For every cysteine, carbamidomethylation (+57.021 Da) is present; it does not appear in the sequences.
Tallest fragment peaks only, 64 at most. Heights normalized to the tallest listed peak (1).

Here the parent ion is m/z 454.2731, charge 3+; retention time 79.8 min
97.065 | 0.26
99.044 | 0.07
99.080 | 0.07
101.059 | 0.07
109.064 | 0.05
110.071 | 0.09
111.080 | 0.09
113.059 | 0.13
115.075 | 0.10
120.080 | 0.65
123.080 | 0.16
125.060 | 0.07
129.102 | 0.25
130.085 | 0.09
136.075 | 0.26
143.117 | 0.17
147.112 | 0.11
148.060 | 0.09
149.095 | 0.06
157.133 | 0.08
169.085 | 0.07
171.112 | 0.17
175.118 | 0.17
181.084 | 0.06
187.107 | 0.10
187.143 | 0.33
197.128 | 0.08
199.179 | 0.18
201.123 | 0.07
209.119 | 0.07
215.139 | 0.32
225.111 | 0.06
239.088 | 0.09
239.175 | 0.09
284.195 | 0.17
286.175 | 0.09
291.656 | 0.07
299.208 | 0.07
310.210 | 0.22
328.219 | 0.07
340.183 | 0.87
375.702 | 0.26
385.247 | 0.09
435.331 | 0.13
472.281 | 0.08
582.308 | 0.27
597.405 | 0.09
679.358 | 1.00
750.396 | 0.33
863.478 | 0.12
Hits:
  LGLLTLAPGGHVGR [99%]
PTMs: none | Precursor mass error: -0.9 ppm | Intensity explained: 55%
Assignments:
- H immonium, 110.071
- a2, 143.117
- b2, 171.112
- y1, 175.118
- int. LT-CO, 187.143
- int. LT-H2O, 197.128
- int. LT, 215.139
- b3, 284.195
- int. TLA, 286.175
- y6(2+), 291.656
- int. LLT-H2O, 310.210
- int. LLT, 328.219
- y7(2+), 340.183
- y8(2+), 375.702
- y6, 582.308
- y7, 679.358
- y8, 750.396
- y9, 863.478

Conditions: Sample details: organism: bacterioplankton community (unclassified bacteria); material: seawater, 0.2-3 µm filter fraction (free-living bacteria); setting: coastal North Sea, 1 m depth, spring phytoplankton bloom; time: sampling day 7; time of day: 9 pm (late); fraction: gel slice 19. Digestion of the proteins employed trypsin. Fragmentation: HCD; instrument: Q Exactive.